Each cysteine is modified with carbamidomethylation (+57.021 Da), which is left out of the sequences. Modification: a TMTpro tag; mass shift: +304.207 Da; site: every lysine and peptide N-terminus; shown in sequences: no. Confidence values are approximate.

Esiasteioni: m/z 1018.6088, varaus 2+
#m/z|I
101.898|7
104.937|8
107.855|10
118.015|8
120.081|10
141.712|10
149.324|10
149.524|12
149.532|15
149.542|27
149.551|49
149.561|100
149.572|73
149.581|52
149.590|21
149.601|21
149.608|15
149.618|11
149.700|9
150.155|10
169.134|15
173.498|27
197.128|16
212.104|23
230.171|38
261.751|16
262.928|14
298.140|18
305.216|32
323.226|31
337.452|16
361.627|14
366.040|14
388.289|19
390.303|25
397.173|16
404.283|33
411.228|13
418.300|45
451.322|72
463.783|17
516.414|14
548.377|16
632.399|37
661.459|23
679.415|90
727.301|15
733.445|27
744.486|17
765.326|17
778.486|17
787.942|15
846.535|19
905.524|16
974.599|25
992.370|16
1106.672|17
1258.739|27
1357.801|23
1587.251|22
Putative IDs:
#1 IVDTIQGLNVPMK [confident]
Formula: C79[13C]14H160N18[15N]4O25S; Monoisotopic mass: 2035.1997 Da; Backbone bonds with an ion: 7 of 12; Protein match: Nuclear pore complex protein Nup214 (Nup214, Q80U93); Position in protein: 80-92; Species: Mus musculus
Annotation:
451.322 y1
679.415 y3
778.486 y4
418.300 b1
632.399 b3
733.445 b4
846.535 b5
1258.739 b9
1357.801 b10
390.303 a1
305.216 whole tag

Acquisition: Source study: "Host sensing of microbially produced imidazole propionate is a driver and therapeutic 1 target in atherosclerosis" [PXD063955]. The sample was taken from Mus musculus. Cleavage enzyme: trypsin. MS instrument: Orbitrap Fusion | fragmentation: HCD.